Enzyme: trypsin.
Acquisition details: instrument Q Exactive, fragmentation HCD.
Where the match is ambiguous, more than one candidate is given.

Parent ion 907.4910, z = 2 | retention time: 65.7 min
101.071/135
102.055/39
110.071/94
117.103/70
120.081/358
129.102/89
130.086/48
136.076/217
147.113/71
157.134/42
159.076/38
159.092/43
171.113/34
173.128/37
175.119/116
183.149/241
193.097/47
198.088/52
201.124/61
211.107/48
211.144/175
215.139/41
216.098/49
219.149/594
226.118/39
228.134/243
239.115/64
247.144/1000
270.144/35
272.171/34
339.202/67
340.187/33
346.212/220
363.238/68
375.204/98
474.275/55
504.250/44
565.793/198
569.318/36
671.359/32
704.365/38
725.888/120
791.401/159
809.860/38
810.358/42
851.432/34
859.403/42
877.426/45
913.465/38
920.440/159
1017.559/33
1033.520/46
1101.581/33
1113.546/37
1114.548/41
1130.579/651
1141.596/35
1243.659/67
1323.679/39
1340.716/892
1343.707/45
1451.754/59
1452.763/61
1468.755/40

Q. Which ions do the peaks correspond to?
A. 175.12 = y1 +R, 504.25 = y4 +NTN, 704.37 = y6 +SL, 791.40 = y7 +S, 920.44 = y8 +E, 1033.52 = y9 +I, 1130.58 = y10 +P, 565.79 = y10²⁺, 1243.66 = y11 +L, 1340.72 = y12 +P, 1468.76 = y13 +Q, 247.14 = b2 +VF, 346.21 = b3 +V, 474.28 = b4 +Q, 1113.55 = y10-NH3, 1323.68 = y12-NH3, 1451.75 = y13-NH3, 725.89 = y13-H2O²⁺, 219.15 = a2, 173.13 = internal-SL-CO, 183.15 = internal-PL-CO, 198.09 = internal-NT-H2O, 201.12 = internal-SL, 211.14 = internal-PL, 216.10 = internal-NT, 226.12 = internal-QP, 228.13 = internal-VQ, 339.20 = internal-QPL, 340.19 = internal-PIE, 375.20 = internal-FVQ, 101.07 = imm. Q, 102.06 = imm. E, 120.08 = imm. F, 1114.55 = y10-NH3 13C, 1452.76 = y13-NH3 13C

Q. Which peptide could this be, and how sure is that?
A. VFVQPLPIESSLNTNR
Confidence: near certain